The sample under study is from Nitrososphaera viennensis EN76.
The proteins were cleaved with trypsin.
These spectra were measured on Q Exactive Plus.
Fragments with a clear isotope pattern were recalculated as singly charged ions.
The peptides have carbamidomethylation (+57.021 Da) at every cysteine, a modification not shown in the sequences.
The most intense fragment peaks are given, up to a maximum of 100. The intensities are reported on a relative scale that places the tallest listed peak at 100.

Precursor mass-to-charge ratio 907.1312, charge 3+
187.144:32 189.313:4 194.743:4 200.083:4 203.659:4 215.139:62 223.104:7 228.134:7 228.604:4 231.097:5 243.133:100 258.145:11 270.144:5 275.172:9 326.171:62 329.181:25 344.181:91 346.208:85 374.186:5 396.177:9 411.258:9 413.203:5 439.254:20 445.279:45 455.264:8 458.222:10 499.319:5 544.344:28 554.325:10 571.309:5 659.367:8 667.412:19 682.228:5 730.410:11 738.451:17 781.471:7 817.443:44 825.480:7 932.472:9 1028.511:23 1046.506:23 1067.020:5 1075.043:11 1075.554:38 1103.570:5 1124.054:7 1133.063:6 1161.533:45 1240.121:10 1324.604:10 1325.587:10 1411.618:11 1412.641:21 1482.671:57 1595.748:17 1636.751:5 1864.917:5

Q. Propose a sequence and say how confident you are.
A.
  IETINPATGKVIASYDNDSADVVAQK (near certain, 99%)

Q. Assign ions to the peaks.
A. 243.133 (b2), 344.181 (b3), 346.208 (y3), 215.139 (a2), 326.171 (b3-18), 1482.671 (y14), 1161.533 (y11), 445.279 (y4), 817.443 (y8), 544.344 (y5), 329.181 (y3-17), 1046.506 (y10), 1028.511 (y10-18), 439.254 (b4-18), 1595.748 (y15), 1411.618 (y13), 730.410 (y7), 1075.043 (y21^2), 258.145 (y2-17), 1324.604 (y12), 458.222 (y9-17^2), 275.172 (y2), 932.472 (y9), 455.264 (int. PATGK), 659.367 (y6), 228.134 (int. IN), 270.144 (int. PAT), 571.309 (b5), 231.097 (int. ET)

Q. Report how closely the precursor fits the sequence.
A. Error in ppm: +0.2 (calculated m/z 907.1310).

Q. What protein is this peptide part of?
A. Succinate-semialdehyde dehydrogenase (gabD, A0A060HQR8), residues 5 to 30.

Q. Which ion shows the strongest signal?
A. What appears at m/z 243.133 is b2, namely the first 2 residues (IE), charge 1+.

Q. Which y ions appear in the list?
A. y2, y3, y4, y5, y6, y7, y8, y9, y10, y11, y12, y13, y14, y15 and y21.